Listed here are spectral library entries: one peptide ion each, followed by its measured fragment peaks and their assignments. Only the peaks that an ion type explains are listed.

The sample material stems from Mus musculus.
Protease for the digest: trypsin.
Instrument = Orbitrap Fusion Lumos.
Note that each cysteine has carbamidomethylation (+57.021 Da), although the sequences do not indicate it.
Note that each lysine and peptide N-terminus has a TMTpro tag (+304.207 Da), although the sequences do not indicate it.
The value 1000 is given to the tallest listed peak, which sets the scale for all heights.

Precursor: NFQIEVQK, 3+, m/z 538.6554
120.080(684) <imm F>
243.133(57) <internal IE>
276.134(47) <internal FQ>
305.214(313) <tag ion>
419.257(683) <b1>
451.319(1000) <y1>
561.367(149) <y2-H2O>
562.351(328) <y2-NH3>
566.325(479) <b2>
579.378(400) <y2>
666.389(133) <a3>
677.357(52) <b3-NH3>
678.446(201) <y3>
694.383(958) <b3>
779.472(39) <a4>
789.478(33) <y4-H2O>
807.472(160) <b4>
936.509(195) <b5>
ID confidence: 99%

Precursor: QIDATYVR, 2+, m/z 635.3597
136.075(284) <imm Y>
158.092(81) <y1-NH3>
175.119(466) <y1>
229.118(30) <internal ID>
235.144(55) <internal YV-CO>
257.160(135) <y2-NH3>
263.138(42) <internal YV>
265.118(31) <internal TY>
274.187(71) <y2>
305.214(116) <tag ion>
318.144(90) <internal ATY-H2O>
336.155(26) <internal ATY>
405.277(42) <a1>
420.223(82) <y3-NH3>
433.272(206) <b1>
437.250(63) <y3>
538.297(54) <y4>
546.356(72) <b2>
591.324(57) <y5-H2O>
592.308(30) <y5-NH3>
609.334(1000) <y5>
661.383(255) <b3>
707.335(41) <y6-NH3>
724.361(78) <y6>
732.419(126) <b4>
805.472(33) <a5>
815.456(113) <b5-H2O>
833.467(144) <b5>
837.444(99) <y7>
978.516(29) <b6-H2O>
996.528(30) <b6>
1269.713(288) <parent>
ID confidence: 99%